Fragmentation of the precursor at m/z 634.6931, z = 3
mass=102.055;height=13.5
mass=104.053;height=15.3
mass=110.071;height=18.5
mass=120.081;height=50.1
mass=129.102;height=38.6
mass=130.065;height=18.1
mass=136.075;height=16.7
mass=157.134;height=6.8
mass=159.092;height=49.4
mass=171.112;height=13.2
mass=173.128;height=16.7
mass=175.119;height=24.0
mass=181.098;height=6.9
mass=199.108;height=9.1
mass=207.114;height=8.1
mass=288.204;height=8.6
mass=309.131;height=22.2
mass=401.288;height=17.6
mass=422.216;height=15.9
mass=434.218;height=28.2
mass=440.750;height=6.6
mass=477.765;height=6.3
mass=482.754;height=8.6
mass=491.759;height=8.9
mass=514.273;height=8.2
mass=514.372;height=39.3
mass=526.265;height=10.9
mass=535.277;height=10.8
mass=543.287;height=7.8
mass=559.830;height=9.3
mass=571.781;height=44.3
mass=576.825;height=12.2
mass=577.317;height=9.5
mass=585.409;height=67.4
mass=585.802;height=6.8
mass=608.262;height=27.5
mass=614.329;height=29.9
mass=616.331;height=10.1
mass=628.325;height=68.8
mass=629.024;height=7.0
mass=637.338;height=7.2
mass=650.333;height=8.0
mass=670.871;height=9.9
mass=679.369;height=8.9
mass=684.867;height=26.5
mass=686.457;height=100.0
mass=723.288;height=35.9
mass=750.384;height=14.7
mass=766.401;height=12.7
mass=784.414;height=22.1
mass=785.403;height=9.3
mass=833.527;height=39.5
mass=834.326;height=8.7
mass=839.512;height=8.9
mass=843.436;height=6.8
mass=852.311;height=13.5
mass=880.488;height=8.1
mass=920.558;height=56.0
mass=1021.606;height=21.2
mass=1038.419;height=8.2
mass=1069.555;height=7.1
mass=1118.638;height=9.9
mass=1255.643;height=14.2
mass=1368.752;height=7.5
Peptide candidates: {"NGHLKFSPTSFTALLLR": "99%"}
Modified residues: none | Chemical formula: C88H140N24O23 | Precursor mass error: +2.7 ppm | Share of listed intensity explained: 48% | Cleavages seen: 12 of 16 | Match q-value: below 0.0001 | Protein match: SLA1 homology domain-containing protein (Amuc_0137, B2ULT7) | Species: Akkermansia muciniphila
Fragment annotation:
mass=102.055;height=13.5 "?"
mass=104.053;height=15.3 "?"
mass=110.071;height=18.5 "immonium H"
mass=120.081;height=50.1 "immonium F"
mass=129.102;height=38.6 "?"
mass=130.065;height=18.1 "?"
mass=136.075;height=16.7 "?"
mass=157.134;height=6.8 "?"
mass=159.092;height=49.4 "?"
mass=171.112;height=13.2 "int PT-CO"
mass=173.128;height=16.7 "?"
mass=175.119;height=24.0 "y1"
mass=181.098;height=6.9 "int PT-H2O"
mass=199.108;height=9.1 "int PT"
mass=207.114;height=8.1 "?"
mass=288.204;height=8.6 "y2"
mass=309.131;height=22.2 "b3"
mass=401.288;height=17.6 "y3"
mass=422.216;height=15.9 "b4"
mass=434.218;height=28.2 "?"
mass=440.750;height=6.6 "?"
mass=477.765;height=6.3 "?"
mass=482.754;height=8.6 "b9-H2O(2+)"
mass=491.759;height=8.9 "b9(2+)"
mass=514.273;height=8.2 "?"
mass=514.372;height=39.3 "y4"
mass=526.265;height=10.9 "b10-H2O(2+)"
mass=535.277;height=10.8 "b10(2+)"
mass=543.287;height=7.8 "?"
mass=559.830;height=9.3 "y10(2+)"
mass=571.781;height=44.3 "?"
mass=576.825;height=12.2 "?"
mass=577.317;height=9.5 "?"
mass=585.409;height=67.4 "y5"
mass=585.802;height=6.8 "?"
mass=608.262;height=27.5 "?"
mass=614.329;height=29.9 "?"
mass=616.331;height=10.1 "?"
mass=628.325;height=68.8 "?"
mass=629.024;height=7.0 "?"
mass=637.338;height=7.2 "?"
mass=650.333;height=8.0 "b12-H2O(2+)"
mass=670.871;height=9.9 "?"
mass=679.369;height=8.9 "b6-H2O"
mass=684.867;height=26.5 "?"
mass=686.457;height=100.0 "y6"
mass=723.288;height=35.9 "?"
mass=750.384;height=14.7 "?"
mass=766.401;height=12.7 "b7-H2O"
mass=784.414;height=22.1 "b7"
mass=785.403;height=9.3 "?"
mass=833.527;height=39.5 "y7"
mass=834.326;height=8.7 "?"
mass=839.512;height=8.9 "?"
mass=843.436;height=6.8 "?"
mass=852.311;height=13.5 "?"
mass=880.488;height=8.1 "?"
mass=920.558;height=56.0 "y8"
mass=1021.606;height=21.2 "y9"
mass=1038.419;height=8.2 "?"
mass=1069.555;height=7.1 "?"
mass=1118.638;height=9.9 "?"
mass=1255.643;height=14.2 "?"
mass=1368.752;height=7.5 "?"

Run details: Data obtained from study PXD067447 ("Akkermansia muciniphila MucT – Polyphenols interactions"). The sample was taken from Akkermansia muciniphila ATCC BAA-835. The study examines how the gut bacterium Akkermansia muciniphila MucT adapts at the proteome level to dietary proanthocyanidins, with attention to iron acquisition and xenosiderophore uptake. Cultures were grown in basal medium with cranberry PACs, grape skin PACs, urolithin A or a vehicle control, in triplicate, and harvested after 12 and 21 hours. Peptides were generated by digestion with trypsin. Fragmentation by HCD; spectra measured on Orbitrap Exploris 480.